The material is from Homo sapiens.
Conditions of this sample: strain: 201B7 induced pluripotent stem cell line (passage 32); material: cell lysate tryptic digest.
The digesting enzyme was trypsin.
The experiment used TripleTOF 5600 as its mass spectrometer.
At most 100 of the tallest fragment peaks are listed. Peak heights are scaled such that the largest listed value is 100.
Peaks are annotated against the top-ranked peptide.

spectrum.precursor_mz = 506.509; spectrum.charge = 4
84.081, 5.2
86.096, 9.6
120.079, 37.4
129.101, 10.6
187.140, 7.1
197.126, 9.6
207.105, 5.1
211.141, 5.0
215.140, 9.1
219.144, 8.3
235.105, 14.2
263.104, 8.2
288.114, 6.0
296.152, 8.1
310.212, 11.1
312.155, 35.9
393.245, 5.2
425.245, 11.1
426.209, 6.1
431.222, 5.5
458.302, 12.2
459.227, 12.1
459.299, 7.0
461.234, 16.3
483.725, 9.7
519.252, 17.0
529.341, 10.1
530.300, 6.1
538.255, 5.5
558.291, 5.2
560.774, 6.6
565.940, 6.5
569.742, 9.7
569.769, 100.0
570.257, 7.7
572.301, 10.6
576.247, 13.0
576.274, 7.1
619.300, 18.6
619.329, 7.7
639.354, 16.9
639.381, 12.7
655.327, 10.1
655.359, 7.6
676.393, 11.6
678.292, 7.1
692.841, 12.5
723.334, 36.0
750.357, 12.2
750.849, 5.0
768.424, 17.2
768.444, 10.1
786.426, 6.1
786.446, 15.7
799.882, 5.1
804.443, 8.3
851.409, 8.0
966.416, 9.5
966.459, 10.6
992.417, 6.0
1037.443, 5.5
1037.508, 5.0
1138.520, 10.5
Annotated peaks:
| m/z | ion |
|---|---|
| 461.234 | y4 |
| 723.334 | y6 |
| 426.209 | y7^2 |
| 966.459 | y8 |
| 483.725 | y8^2 |
| 1037.508 | y9 |
| 519.252 | y9^2 |
| 1138.520 | y10 |
| 569.769 | y10^2 |
| 619.300 | y11^2 |
| 692.841 | y12^2 |
| 750.357 | y13^2 |
| 799.882 | y14^2 |
| 565.940 | y15^3 |
| 215.140 | b2 |
| 639.381 | b6 |
| 786.446 | b7 |
| 129.101 | y1-H2O |
| 560.774 | y10-H2O^2 |
| 197.126 | b2-H2O |
| 310.212 | b3-H2O |
| 768.424 | b7-H2O |
| 263.104 | int(DF) |
| 312.155 | int(PVD) |
| 459.227 | int(PVDF) |
| 558.291 | int(PVDFV) |
| 84.081 | K-NH3 immonium |
| 86.096 | L/I immonium |
| 120.079 | F immonium |
Best match: ITLPVDFVTADKFDENAK (99%)
Chemical formula: C92H143N21O30 | Share of listed intensity explained: 62% | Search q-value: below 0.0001 | Source protein: Phosphoglycerate kinase 1 (PGK1, P00558) | Protein positions: 280-297 | Observed mass: 2022.007 Da | Order not fixed by the main ion series: I1-T2, F13-D14, E15-K18